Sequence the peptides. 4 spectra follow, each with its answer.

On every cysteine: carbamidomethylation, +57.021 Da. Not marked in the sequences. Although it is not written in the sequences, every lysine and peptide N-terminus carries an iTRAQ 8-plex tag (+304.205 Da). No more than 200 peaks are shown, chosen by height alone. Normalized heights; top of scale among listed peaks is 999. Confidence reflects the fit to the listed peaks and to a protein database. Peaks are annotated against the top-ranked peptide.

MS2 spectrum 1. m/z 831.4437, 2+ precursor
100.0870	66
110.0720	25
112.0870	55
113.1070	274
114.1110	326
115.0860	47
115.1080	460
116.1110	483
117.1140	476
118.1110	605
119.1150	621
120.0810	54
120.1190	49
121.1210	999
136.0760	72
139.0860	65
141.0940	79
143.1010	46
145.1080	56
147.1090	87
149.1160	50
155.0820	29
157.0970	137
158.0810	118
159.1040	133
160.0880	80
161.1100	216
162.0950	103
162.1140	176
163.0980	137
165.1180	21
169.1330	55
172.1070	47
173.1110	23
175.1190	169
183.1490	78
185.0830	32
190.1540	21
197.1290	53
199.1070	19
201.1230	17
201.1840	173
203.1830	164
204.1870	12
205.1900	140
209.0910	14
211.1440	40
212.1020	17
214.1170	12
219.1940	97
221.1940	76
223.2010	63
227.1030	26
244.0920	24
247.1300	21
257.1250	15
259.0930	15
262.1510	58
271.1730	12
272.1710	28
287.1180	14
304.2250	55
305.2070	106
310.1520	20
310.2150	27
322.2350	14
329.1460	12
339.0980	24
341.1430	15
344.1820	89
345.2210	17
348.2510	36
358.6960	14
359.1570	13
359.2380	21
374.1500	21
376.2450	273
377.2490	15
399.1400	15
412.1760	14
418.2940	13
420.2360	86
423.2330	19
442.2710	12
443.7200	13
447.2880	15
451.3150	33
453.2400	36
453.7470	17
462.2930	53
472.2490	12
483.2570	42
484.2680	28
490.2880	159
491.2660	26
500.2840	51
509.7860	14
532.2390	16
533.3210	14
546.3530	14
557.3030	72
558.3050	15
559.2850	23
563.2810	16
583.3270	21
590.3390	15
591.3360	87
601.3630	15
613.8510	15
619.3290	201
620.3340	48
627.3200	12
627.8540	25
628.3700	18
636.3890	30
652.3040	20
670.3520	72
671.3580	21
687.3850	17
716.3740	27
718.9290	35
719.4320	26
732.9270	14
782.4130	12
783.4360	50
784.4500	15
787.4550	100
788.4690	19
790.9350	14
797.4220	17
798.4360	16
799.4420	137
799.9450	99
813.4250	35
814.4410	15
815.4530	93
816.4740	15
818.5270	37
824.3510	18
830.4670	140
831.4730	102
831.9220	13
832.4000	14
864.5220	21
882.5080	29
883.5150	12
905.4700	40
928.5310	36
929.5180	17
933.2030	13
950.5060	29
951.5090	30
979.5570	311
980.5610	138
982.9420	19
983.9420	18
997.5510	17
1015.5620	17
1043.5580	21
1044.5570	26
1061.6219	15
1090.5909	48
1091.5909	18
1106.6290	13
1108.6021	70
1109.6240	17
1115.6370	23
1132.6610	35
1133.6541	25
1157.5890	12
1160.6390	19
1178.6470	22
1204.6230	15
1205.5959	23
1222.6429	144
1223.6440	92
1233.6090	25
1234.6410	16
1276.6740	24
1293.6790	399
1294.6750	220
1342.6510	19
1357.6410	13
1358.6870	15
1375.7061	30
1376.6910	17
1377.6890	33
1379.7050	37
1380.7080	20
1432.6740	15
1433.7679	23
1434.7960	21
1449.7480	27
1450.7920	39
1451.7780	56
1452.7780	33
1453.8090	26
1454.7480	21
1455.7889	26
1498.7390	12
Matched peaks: 112.0870 [immonium R-NH3], 113.1070 [tag reporter], 114.1110 [tag reporter], 115.1080 [tag reporter], 116.1110 [tag reporter], 117.1140 [tag reporter], 118.1110 [tag reporter], 119.1150 [tag reporter], 120.1190 [tag reporter], 121.1210 [tag reporter], 247.1300 [y2], 344.1820 [y3], 348.2510 [a1], 359.1570 [y6-NH3^2+], 376.2450 [b1], 377.2490 [b1 M+1], 462.2930 [a2], 483.2570 [y4-NH3], 490.2880 [b2], 500.2840 [y4], 591.3360 [a3], 619.3290 [b3], 620.3340 [b3 M+1], 670.3520 [y6-CH4SO], 671.3580 [y6-CH4SO M+1], 716.3740 [b4], 783.4360 [y7-CH4SO], 787.4550 [a5], 798.4360 [b5-NH3], 799.4420 [parent-CH4SO^2+], 799.9450 [parent-CH4SO^2+ M+1], 815.4530 [b5], 928.5310 [b6], 979.5570 [y9-CH4SO], 980.5610 [y9-CH4SO M+1], 997.5510 [b7-H2O], 1015.5620 [b7], 1043.5580 [y9], 1044.5570 [y9 M+1]
Best hit: ANEPVLSM[Oxidation]RPID
Match confidence: 0.99
Next best: -

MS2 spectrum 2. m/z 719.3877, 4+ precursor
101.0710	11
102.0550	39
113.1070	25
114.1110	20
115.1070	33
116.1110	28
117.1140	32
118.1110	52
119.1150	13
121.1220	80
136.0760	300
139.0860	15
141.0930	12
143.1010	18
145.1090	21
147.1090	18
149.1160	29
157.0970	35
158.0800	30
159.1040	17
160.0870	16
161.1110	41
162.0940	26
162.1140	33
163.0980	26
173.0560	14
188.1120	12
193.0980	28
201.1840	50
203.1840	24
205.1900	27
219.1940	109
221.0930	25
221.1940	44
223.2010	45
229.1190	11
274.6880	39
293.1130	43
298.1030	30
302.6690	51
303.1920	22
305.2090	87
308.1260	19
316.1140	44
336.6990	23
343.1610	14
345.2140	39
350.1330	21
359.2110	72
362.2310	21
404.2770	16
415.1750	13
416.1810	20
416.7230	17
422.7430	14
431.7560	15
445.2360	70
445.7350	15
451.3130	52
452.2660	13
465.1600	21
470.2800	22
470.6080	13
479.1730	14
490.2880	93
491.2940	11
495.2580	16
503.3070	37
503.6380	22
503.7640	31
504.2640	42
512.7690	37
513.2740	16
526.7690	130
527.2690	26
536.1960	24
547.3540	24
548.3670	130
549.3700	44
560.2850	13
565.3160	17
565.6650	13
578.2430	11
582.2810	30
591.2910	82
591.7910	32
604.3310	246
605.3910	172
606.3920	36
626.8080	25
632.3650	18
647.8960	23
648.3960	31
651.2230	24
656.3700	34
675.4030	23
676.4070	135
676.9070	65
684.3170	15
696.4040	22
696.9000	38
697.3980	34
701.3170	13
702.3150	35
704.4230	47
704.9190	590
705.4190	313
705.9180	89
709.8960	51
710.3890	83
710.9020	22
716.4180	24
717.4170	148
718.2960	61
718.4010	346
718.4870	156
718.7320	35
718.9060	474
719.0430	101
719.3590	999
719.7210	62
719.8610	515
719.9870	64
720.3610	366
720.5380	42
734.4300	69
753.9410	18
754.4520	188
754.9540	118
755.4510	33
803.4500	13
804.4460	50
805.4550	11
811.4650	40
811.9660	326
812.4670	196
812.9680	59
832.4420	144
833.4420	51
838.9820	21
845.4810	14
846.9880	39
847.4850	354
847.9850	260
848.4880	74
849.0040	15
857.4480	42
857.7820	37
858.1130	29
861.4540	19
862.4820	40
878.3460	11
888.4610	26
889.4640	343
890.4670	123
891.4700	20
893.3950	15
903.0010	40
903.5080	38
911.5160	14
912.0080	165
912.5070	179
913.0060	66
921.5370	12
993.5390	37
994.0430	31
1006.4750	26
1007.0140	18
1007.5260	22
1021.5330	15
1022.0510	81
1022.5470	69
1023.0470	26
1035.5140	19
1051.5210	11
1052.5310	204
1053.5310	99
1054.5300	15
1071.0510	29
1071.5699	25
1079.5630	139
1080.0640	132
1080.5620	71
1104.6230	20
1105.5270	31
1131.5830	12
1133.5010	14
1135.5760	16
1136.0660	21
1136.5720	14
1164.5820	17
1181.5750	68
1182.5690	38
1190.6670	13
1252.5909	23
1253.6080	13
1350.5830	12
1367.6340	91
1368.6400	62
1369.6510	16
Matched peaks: 101.0710 [immonium Q], 102.0550 [immonium E], 113.1070 [tag reporter], 114.1110 [tag reporter], 115.1070 [tag reporter], 116.1110 [tag reporter], 117.1140 [tag reporter], 118.1110 [tag reporter], 119.1150 [tag reporter], 121.1220 [tag reporter], 136.0760 [immonium Y], 157.0970 [int(VG)], 173.0560 [int(DG)], 193.0980 [int(GY-CO)], 221.0930 [int(GY)], 229.1190 [int(ID)], 274.6880 [y2^2+], 293.1130 [int(YE)], 298.1030 [int(EAD-H2O)], 305.2090 [intact tag], 316.1140 [int(EAD)], 343.1610 [int(NID)], 350.1330 [int(GYE)], 359.2110 [y4-NH3^2+], 362.2310 [b1], 422.7430 [y5-H2O^2+], 431.7560 [y5^2+], 451.3130 [y1], 465.1600 [int(DGYE)], 470.2800 [y8^3+], 479.1730 [int(YEAD)], 490.2880 [b2], 491.2940 [b2 M+1], 503.3070 [y9^3+], 503.6380 [y9^3+ M+1], 548.3670 [y2], 549.3700 [y2 M+1], 565.3160 [y11^3+], 604.3310 [b3], 605.3910 [y3], 606.3920 [y3 M+1], 647.8960 [y6^2+], 648.3960 [y6^2+ M+1], 675.4030 [int(GGKQ)], 676.4070 [y7^2+], 676.9070 [y7^2+ M+1], 696.4040 [y8-NH3^2+], 696.9000 [y8-NH3^2+ M+1], 697.3980 [y8-NH3^2+ M+2], 704.9190 [y8^2+], 705.4190 [y8^2+ M+1], 705.9180 [y8^2+ M+2], 716.4180 [y4-H2O], 717.4170 [b4], 734.4300 [y4], 754.4520 [y9^2+], 754.9540 [y9^2+ M+1], 755.4510 [y9^2+ M+2], 803.4500 [y10-NH3^2+], 804.4460 [a5], 805.4550 [a5 M+1], 811.9660 [y10^2+], 812.4670 [y10^2+ M+1], 812.9680 [y10^2+ M+2], 832.4420 [b5], 833.4420 [b5 M+1], 838.9820 [y11-NH3^2+], 847.4850 [y11^2+], 847.9850 [y11^2+ M+1], 848.4880 [y11^2+ M+2], 862.4820 [y5], 889.4640 [b6], 890.4670 [b6 M+1], 891.4700 [b6 M+2], 903.0010 [y12-H2O^2+], 903.5080 [y12-H2O^2+ M+1], 912.0080 [y12^2+], 912.5070 [y12^2+ M+1], 913.0060 [y12^2+ M+2], 993.5390 [y13^2+], 994.0430 [y13^2+ M+1], 1007.0140 [b14^2+], 1022.0510 [y14^2+], 1022.5470 [y14^2+ M+1], 1023.0470 [y14^2+ M+2], 1035.5140 [b7-NH3], 1052.5310 [b7], 1053.5310 [b7 M+1], 1054.5300 [b7 M+2], 1071.0510 [b15^2+], 1079.5630 [y15^2+], 1080.0640 [y15^2+ M+1], 1080.5620 [y15^2+ M+2], 1135.5760 [b16^2+], 1181.5750 [b8], 1182.5690 [b8 M+1], 1252.5909 [b9], 1350.5830 [b10-NH3], 1367.6340 [b10], 1368.6400 [b10 M+1], 1369.6510 [b10 M+2]
Best hit: GQNIDGYEADVGGKQEGPK
Match confidence: 0.99
Next best: -

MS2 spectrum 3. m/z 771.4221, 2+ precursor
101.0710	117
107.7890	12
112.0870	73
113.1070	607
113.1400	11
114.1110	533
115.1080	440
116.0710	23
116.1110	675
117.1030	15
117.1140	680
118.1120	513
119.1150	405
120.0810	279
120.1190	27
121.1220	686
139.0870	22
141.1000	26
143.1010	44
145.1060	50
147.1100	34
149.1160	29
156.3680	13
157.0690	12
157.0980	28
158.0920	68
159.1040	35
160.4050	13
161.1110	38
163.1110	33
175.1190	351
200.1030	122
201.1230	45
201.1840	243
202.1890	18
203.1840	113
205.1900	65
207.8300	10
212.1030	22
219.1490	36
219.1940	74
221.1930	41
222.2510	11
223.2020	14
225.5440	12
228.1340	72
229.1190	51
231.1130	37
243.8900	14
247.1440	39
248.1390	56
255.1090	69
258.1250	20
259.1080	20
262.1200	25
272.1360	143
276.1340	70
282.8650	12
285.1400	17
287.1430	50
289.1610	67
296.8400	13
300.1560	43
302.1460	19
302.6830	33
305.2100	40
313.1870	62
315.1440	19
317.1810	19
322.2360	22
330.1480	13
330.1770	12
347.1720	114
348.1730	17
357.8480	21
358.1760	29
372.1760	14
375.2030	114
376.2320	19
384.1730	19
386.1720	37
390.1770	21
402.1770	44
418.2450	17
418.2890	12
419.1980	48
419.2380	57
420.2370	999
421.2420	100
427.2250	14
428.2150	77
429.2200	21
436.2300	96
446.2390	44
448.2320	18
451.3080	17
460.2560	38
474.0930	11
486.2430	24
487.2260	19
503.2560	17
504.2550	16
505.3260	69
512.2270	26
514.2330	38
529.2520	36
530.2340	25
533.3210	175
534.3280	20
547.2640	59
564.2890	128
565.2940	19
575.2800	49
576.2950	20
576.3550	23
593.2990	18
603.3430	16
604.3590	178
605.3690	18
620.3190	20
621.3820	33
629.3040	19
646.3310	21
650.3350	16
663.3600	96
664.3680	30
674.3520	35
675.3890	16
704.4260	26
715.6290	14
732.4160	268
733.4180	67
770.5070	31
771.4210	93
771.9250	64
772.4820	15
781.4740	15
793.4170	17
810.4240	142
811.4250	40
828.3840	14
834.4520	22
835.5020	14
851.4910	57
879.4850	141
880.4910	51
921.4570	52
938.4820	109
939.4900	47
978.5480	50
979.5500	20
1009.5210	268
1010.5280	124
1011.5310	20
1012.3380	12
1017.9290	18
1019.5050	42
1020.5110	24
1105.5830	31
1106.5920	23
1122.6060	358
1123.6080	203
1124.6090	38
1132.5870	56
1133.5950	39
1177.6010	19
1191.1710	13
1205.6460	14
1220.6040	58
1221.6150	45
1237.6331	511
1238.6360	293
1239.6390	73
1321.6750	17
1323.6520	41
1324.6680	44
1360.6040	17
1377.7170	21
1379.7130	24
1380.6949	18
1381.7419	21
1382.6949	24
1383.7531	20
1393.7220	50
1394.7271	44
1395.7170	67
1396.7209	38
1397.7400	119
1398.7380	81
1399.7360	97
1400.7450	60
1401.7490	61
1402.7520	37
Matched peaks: 101.0710 [immonium Q], 112.0870 [immonium R-NH3], 113.1070 [tag reporter], 114.1110 [tag reporter], 115.1080 [tag reporter], 116.1110 [tag reporter], 117.1030 [tag reporter], 117.1140 [tag reporter], 118.1120 [tag reporter], 119.1150 [tag reporter], 120.1190 [tag reporter], 121.1220 [tag reporter], 158.0920 [y1-NH3], 175.1190 [y1], 200.1030 [int(AQ)], 219.1490 [int(FV-CO)], 228.1340 [int(VQ)], 247.1440 [int(FV)], 248.1390 [int(QF-CO)], 262.1200 [int(FN)], 272.1360 [y2-NH3], 276.1340 [int(QF)], 289.1610 [y2], 305.2100 [intact tag], 313.1870 [int(IAQ)], 347.1720 [int(AQF)], 348.1730 [int(AQF) M+1], 375.2030 [int(QFV)], 390.1770 [int(QFN)], 419.1980 [y3-NH3], 420.2370 [b1], 421.2420 [b1 M+1], 436.2300 [y3], 446.2390 [int(AQFV)], 460.2560 [int(IAQF)], 505.3260 [a2], 533.3210 [b2], 534.3280 [b2 M+1], 547.2640 [y4-NH3], 564.2890 [y4], 565.2940 [y4 M+1], 604.3590 [b3], 646.3310 [y5-NH3], 663.3600 [y5], 664.3680 [y5 M+1], 704.4260 [a4], 732.4160 [b4], 733.4180 [b4 M+1], 771.4210 [parent^2+], 771.9250 [parent^2+ M+1], 810.4240 [y6], 811.4250 [y6 M+1], 851.4910 [a5], 879.4850 [b5], 880.4910 [b5 M+1], 921.4570 [y7-NH3], 938.4820 [y7], 939.4900 [y7 M+1], 978.5480 [b6], 979.5500 [b6 M+1], 1009.5210 [y8], 1010.5280 [y8 M+1], 1011.5310 [y8 M+2], 1105.5830 [y9-NH3], 1106.5920 [y9-NH3 M+1], 1122.6060 [y9], 1123.6080 [y9 M+1], 1124.6090 [y9 M+2]
Best hit: DIAQFVQFNR
Match confidence: 0.99
Next best: -

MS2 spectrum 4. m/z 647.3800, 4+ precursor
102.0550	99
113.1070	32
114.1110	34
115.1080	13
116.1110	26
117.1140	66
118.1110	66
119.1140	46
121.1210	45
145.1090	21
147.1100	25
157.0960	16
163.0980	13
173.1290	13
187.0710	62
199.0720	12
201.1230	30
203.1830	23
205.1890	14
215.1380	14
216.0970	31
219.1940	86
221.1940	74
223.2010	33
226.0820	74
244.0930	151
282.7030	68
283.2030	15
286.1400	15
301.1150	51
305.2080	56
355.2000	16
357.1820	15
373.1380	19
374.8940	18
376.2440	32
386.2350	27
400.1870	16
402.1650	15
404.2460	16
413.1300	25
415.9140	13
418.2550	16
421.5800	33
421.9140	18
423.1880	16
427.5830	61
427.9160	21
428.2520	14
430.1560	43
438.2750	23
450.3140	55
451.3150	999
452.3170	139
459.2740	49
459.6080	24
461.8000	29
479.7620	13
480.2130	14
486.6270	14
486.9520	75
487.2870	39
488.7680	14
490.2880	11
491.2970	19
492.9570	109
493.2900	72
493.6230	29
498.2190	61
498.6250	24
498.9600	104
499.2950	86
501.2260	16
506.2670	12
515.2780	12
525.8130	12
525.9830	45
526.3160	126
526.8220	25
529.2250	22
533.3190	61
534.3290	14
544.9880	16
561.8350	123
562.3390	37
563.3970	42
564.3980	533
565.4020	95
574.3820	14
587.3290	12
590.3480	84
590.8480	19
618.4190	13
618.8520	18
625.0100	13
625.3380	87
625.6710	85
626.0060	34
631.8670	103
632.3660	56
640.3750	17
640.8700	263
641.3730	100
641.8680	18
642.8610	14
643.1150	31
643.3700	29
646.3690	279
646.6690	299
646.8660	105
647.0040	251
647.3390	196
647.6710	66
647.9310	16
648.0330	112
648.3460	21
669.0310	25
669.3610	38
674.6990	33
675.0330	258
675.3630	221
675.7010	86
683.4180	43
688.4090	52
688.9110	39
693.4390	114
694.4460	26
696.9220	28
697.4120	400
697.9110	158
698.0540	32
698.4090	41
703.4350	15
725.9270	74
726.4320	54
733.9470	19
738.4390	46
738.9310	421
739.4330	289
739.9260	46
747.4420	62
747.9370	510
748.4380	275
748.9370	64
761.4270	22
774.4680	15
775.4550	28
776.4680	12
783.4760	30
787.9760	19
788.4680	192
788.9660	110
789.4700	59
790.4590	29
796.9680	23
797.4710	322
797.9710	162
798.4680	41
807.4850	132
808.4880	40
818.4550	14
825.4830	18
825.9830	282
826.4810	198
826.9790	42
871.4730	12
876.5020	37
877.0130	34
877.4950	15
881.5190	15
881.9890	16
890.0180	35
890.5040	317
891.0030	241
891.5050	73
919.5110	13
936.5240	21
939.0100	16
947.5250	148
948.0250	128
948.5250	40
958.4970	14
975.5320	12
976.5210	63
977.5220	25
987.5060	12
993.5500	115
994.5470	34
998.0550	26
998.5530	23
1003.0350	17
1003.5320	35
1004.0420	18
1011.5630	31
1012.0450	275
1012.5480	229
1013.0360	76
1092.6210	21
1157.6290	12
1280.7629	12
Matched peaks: 102.0550 [immonium E], 113.1070 [tag reporter], 114.1110 [tag reporter], 115.1080 [tag reporter], 116.1110 [tag reporter], 117.1140 [tag reporter], 118.1110 [tag reporter], 119.1140 [tag reporter], 121.1210 [tag reporter], 157.0960 [int(VG)], 173.1290 [int(TV-CO)], 187.0710 [int(GE)], 201.1230 [int(TV)], 215.1380 [int(TI)], 216.0970 [int(EN-CO)], 226.0820 [int(EN-H2O)], 244.0930 [int(EN)], 282.7030 [y2^2+], 283.2030 [y2^2+ M+1], 286.1400 [int(VGE)], 301.1150 [int(GEN)], 376.2440 [b1], 404.2460 [y4^2+], 430.1560 [int(GENE)], 451.3150 [y1], 452.3170 [y1 M+1], 461.8000 [b3^2+], 488.7680 [y6-NH3^2+], 490.2880 [b2], 526.3160 [b4^2+], 526.8220 [b4^2+ M+1], 561.8350 [b5^2+], 562.3390 [b5^2+ M+1], 564.3980 [y2], 565.4020 [y2 M+1], 590.3480 [b6^2+], 590.8480 [b6^2+ M+1], 631.8670 [b7-H2O^2+], 632.3660 [b7-H2O^2+ M+1], 640.8700 [b7^2+], 641.3730 [b7^2+ M+1], 643.1150 [parent-NH3^4+], 643.3700 [parent-NH3^4+ M+1], 688.4090 [b8-H2O^2+], 688.9110 [b8-H2O^2+ M+1], 693.4390 [y3], 694.4460 [y3 M+1], 697.4120 [b8^2+], 697.9110 [b8^2+ M+1], 698.4090 [b8^2+ M+2], 738.9310 [b9-H2O^2+], 739.4330 [b9-H2O^2+ M+1], 747.9370 [b9^2+], 748.4380 [b9^2+ M+1], 748.9370 [b9^2+ M+2], 788.4680 [b10-H2O^2+], 788.9660 [b10-H2O^2+ M+1], 789.4700 [y4-H2O], 790.4590 [y4-NH3], 797.4710 [b10^2+], 797.9710 [b10^2+ M+1], 798.4680 [b10^2+ M+2], 807.4850 [y4], 808.4880 [y4 M+1], 825.9830 [b11^2+], 826.4810 [b11^2+ M+1], 826.9790 [b11^2+ M+2], 881.9890 [b12-NH3^2+], 890.5040 [b12^2+], 891.0030 [b12^2+ M+1], 891.5050 [b12^2+ M+2], 919.5110 [y5-NH3], 936.5240 [y5], 939.0100 [b13-NH3^2+], 947.5250 [b13^2+], 948.0250 [b13^2+ M+1], 948.5250 [b13^2+ M+2], 975.5320 [y6-H2O], 976.5210 [y6-NH3], 977.5220 [y6-NH3 M+1], 993.5500 [y6], 994.5470 [y6 M+1], 1003.0350 [b14-H2O^2+], 1003.5320 [b14-NH3^2+], 1004.0420 [b14-NH3^2+ M+1], 1012.0450 [b14^2+], 1012.5480 [b14^2+ M+1], 1092.6210 [y7]
Best hit: ANKEAGTITVGENEIK
Match confidence: 0.99
Next best: -

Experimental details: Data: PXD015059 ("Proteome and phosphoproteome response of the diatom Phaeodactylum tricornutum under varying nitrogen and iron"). The sample was prepared from Phaeodactylum tricornutum. Digest: trypsin. MS/MS acquired on LTQ Orbitrap Velos.